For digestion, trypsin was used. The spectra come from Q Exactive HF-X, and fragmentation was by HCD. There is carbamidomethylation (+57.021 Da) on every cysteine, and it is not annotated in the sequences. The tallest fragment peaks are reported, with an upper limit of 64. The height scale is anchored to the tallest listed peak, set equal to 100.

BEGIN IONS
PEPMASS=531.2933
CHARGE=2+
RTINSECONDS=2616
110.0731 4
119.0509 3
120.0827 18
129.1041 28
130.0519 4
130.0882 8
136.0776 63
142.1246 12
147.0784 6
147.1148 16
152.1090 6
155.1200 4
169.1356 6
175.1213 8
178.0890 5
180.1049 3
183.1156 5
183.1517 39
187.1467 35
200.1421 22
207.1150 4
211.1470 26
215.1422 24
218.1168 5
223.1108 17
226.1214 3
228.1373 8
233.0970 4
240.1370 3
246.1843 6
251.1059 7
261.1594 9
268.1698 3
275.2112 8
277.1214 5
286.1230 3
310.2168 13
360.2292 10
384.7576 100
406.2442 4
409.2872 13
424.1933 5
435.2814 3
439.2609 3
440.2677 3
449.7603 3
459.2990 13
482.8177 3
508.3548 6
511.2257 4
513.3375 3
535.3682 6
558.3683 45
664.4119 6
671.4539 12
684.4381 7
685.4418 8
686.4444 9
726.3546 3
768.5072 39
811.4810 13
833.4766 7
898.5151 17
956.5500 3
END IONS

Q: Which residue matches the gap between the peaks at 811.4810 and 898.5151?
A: The observed gap, 87.0341, agrees with the residue mass of serine (S), 87.0320.

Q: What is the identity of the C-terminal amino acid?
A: Lysine (K).

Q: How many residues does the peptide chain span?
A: It contains 8 residues.

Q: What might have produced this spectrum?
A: YSFEFIKK (0.99)

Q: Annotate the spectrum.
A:
y1 147.1148
y2 275.2112
y4 535.3682
y5 664.4119
y6 811.4810
y6++ 406.2442
y7 898.5151
y7++ 449.7603
b2 251.1059
y1-H2O 129.1041
y1-NH3 130.0882
b2-H2O 233.0970
a2 223.1108
int(FEF) 424.1933
int(SFEF) 511.2257
imm F 120.0827
imm Y 136.0776

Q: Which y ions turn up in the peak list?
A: y1, y2, y4, y5, y6 and y7.

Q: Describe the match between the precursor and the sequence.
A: The expected m/z is 531.2869, making the error +12.0 ppm.